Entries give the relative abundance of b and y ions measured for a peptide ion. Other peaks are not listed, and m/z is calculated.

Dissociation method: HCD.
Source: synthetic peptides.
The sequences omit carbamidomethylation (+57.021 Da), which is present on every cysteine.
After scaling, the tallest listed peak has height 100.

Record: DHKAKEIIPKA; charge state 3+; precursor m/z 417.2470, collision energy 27
468.269;100.00 "b8^2" | 315.203;91.99 "y3" | 253.093;50.98 "b2" | 411.727;45.00 "b7^2" | 499.324;35.01 "y9^2" | 516.795;32.01 "b9^2" | 428.287;31.01 "y4" | 290.664;29.00 "b5^2" | 355.185;26.00 "b6^2" | 541.371;16.00 "y5"
218.150;13.00 "y2" | 935.531;12.00 "b8" | 452.225;11.00 "b4" | 670.413;11.00 "y6" | 822.447;10.00 "b7" | 381.188;8.00 "b3" | 580.843;8.00 "b10^2" | 435.276;7.00 "y8^2" | 399.758;6.00 "y7^2" | 580.320;6.00 "b5"
709.363;5.00 "b6" | 271.189;3.00 "y5^2" | 335.710;2.00 "y6^2" | 567.853;2.00 "y10^2"

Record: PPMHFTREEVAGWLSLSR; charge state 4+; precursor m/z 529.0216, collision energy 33
462.267;100.00 "y4" | 676.824;58.98 "b12^2" | 575.351;24.00 "y5" | 375.235;18.99 "y3" | 769.864;18.99 "b13^2" | 563.261;17.00 "b9^2" | 262.151;13.00 "y2" | 648.314;13.00 "b11^2" | 612.795;11.00 "b10^2" | 175.119;8.00 "y1"
1352.642;7.00 "b12" | 231.637;2.00 "y4^2" | 288.179;2.00 "y5^2" | 326.153;2.00 "b3" | 445.248;2.00 "y8^2" | 711.328;2.00 "b6" | 761.430;2.00 "y6" | 818.452;2.00 "y7" | 826.406;2.00 "b14^2" | 1125.515;2.00 "b9"

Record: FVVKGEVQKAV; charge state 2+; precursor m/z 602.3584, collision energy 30
543.819;100.00 "b10^2" | 247.144;95.85 "b2" | 887.499;62.50 "b8" | 479.290;50.00 "y9^2" | 858.504;37.50 "y8" | 957.573;33.33 "y9" | 759.440;29.17 "b7" | 189.123;25.00 "y2" | 317.218;25.00 "y3" | 346.213;25.00 "b3"
730.409;25.00 "y7" | 429.756;16.66 "y8^2" | 508.300;16.66 "b9^2" | 660.372;16.66 "b6" | 118.086;12.50 "y1"

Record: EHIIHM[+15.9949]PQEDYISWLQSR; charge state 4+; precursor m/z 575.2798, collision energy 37
503.294;100.00 "y4" | 776.405;98.00 "y6" | 390.210;73.00 "y3" | 623.780;64.01 "b10^2" | 689.373;50.00 "y5" | 267.109;43.99 "b2" | 380.193;31.01 "b3" | 175.119;18.99 "y1" | 262.151;16.00 "y2" | 630.336;14.00 "b5"
705.311;14.00 "b11^2" | 566.266;12.00 "b9^2" | 1246.552;9.00 "b10" | 493.277;5.00 "b4" | 501.745;5.00 "b8^2" | 1409.615;3.00 "b11"

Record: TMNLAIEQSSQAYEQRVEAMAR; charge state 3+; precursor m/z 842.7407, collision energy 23
941.939;100.00 "y16^2" | 998.481;85.21 "y17^2" | 1034.000;77.78 "y18^2" | 877.418;29.64 "y15^2" | 1147.563;29.64 "y20^2" | 813.389;25.93 "y14^2" | 347.138;22.22 "b3" | 1090.542;18.52 "y19^2" | 460.222;14.82 "b4" | 531.260;14.82 "b5"
233.095;11.11 "b2" | 769.873;11.11 "y13^2" | 644.344;7.41 "b6" | 175.119;3.70 "y1" | 662.327;3.70 "y11^2"

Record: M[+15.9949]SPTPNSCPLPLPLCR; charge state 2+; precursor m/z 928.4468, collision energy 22
811.413;100.00 "y14^2" | 545.286;48.00 "y4" | 755.423;39.99 "y6" | 1423.719;33.01 "y12" | 965.560;30.00 "y8" | 1311.607;29.00 "b12" | 712.363;27.00 "y12^2" | 1101.470;21.00 "b10" | 433.175;18.99 "b4" | 891.333;11.00 "b8"
235.075;8.00 "b2" | 1125.591;8.00 "y9" | 1212.623;6.00 "y10" | 175.119;5.00 "y1" | 1621.819;5.00 "y14" | 335.150;4.00 "y2" | 854.929;4.00 "y15^2" | 644.271;3.00 "b6" | 731.303;3.00 "b7" | 1681.775;3.00 "b15"
1521.744;2.00 "b14"

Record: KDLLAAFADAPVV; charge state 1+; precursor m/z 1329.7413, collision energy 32
612.372;100.00 "b6" | 945.504;93.99 "b9" | 1016.541;75.00 "b10" | 541.334;72.02 "b5" | 830.477;71.00 "b8" | 759.440;66.99 "b7" | 244.129;50.00 "b2" | 314.207;50.00 "y3" | 470.297;37.99 "b4" | 357.213;35.01 "b3"
1212.662;16.00 "b12"

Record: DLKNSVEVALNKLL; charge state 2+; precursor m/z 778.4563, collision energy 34
373.281;100.00 "y3" | 471.256;93.16 "b4" | 657.357;68.16 "b6" | 558.288;65.92 "b5" | 956.505;61.38 "b9" | 245.186;59.08 "y2" | 487.324;56.84 "y4" | 786.399;50.00 "b7" | 1069.589;47.73 "b10" | 885.468;45.46 "b8"
671.445;43.19 "y6" | 712.909;43.19 "b13^2" | 229.118;40.92 "b2" | 357.213;38.65 "b3" | 664.401;34.08 "y12^2" | 443.237;31.81 "b8^2" | 600.408;29.54 "y5" | 1199.699;29.54 "y11" | 1183.632;27.27 "b11" | 478.756;22.73 "b9^2"
899.556;20.46 "y8" | 1085.656;20.46 "y10" | 393.703;15.91 "b7^2" | 656.367;13.64 "b12^2" | 720.943;11.36 "y13^2" | 770.513;11.36 "y7" | 998.624;11.36 "y9" | 132.102;9.09 "y1" | 535.298;6.82 "b10^2" | 1311.727;2.27 "b12"

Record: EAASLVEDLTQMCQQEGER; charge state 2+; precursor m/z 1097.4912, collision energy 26
1037.414;100.00 "y8" | 1266.520;95.02 "y10" | 906.373;93.02 "y7" | 1165.472;66.99 "y9" | 361.183;46.00 "y3" | 472.240;36.01 "b5" | 571.309;36.01 "b6" | 618.284;33.01 "y5" | 746.343;32.01 "y6" | 1623.674;32.01 "y13"
1494.631;31.01 "y12" | 815.378;28.00 "b8" | 928.462;27.00 "b9" | 490.226;25.00 "y4" | 1379.604;24.00 "y11" | 175.119;21.00 "y1" | 1288.609;20.00 "b12" | 700.351;18.99 "b7" | 1029.510;18.99 "b10" | 1157.568;16.00 "b11"
1722.742;12.00 "y14" | 359.156;11.00 "b4" | 961.933;11.00 "y16^2" | 997.451;7.00 "y17^2" | 272.124;5.00 "b3" | 304.162;4.00 "y2" | 918.417;4.00 "y15^2" | 861.875;3.00 "y14^2"

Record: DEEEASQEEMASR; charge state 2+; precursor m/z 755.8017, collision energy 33
937.404;100.00 "y8" | 1008.441;75.00 "y9" | 245.077;68.99 "b2" | 722.314;36.01 "y6" | 374.119;33.01 "b3" | 1137.484;32.01 "y10" | 850.372;29.00 "y7" | 593.271;22.00 "y5" | 464.229;21.00 "y4" | 333.188;18.01 "y3"
262.151;15.00 "y2" | 503.162;14.00 "b4" | 1266.527;14.00 "y11" | 175.119;11.00 "y1" | 574.199;6.00 "b5" | 661.231;2.00 "b6" | 918.332;2.00 "b8"

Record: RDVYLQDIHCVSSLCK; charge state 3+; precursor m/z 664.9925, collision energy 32
890.437;100.00 "b7" | 495.728;50.00 "y8^2" | 307.143;43.33 "y2" | 853.391;41.67 "y7" | 650.809;31.67 "b10^2" | 1003.521;31.67 "b8" | 147.113;23.33 "y1" | 552.270;23.33 "y9^2" | 570.793;23.33 "b9^2" | 700.343;20.00 "b11^2"
534.267;18.33 "b4" | 594.292;16.66 "y5" | 647.351;16.66 "b5" | 693.360;16.66 "y6" | 990.450;16.66 "y8" | 743.859;13.33 "b12^2" | 787.375;10.00 "b13^2" | 775.410;8.33 "b6" | 420.228;6.67 "y3" | 507.260;6.67 "y4"
371.204;5.00 "b3" | 445.722;5.00 "b7^2" | 1140.580;5.00 "b9" | 272.135;3.33 "b2" | 388.208;3.33 "b6^2" | 843.917;3.33 "b14^2" | 324.179;1.67 "b5^2" | 609.784;1.67 "y10^2" | 730.355;1.67 "y12^2" | 923.932;1.67 "b15^2"
1218.561;1.67 "y10"

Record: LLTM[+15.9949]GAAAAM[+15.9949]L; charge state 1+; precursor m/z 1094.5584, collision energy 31
674.354;100.00 "b7" | 279.137;91.02 "y2" | 745.391;75.98 "b8" | 816.428;60.99 "b9" | 603.317;58.01 "b6" | 350.174;45.00 "y3" | 492.249;37.99 "y5" | 328.223;35.01 "b3" | 620.307;33.01 "y7" | 532.280;30.00 "b5"
868.390;24.00 "y9" | 963.464;23.00 "b10"

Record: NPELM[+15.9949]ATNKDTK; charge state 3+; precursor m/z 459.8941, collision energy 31
248.160;100.00 "y2" | 147.113;18.99 "y1" | 519.268;17.00 "y9^2" | 462.726;15.00 "y8^2" | 389.209;13.00 "y7^2" | 632.316;13.00 "y11^2" | 605.325;12.00 "y5" | 583.790;8.00 "y10^2" | 777.410;8.00 "y7" | 706.373;7.00 "y6"
363.187;6.00 "y3" | 454.230;6.00 "b4" | 212.103;5.00 "b2" | 924.445;4.00 "y8" | 341.146;3.00 "b3" | 353.690;3.00 "y6^2" | 303.166;2.00 "y5^2" | 773.350;2.00 "b7"

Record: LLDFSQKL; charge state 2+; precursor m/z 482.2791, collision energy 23
832.456;100.00 "b7" | 132.102;73.83 "y1" | 737.383;52.29 "y6" | 416.732;41.53 "b7^2" | 227.175;20.00 "b2" | 850.467;16.92 "y7" | 622.356;10.77 "y5" | 342.202;7.69 "b3" | 475.287;6.15 "y4"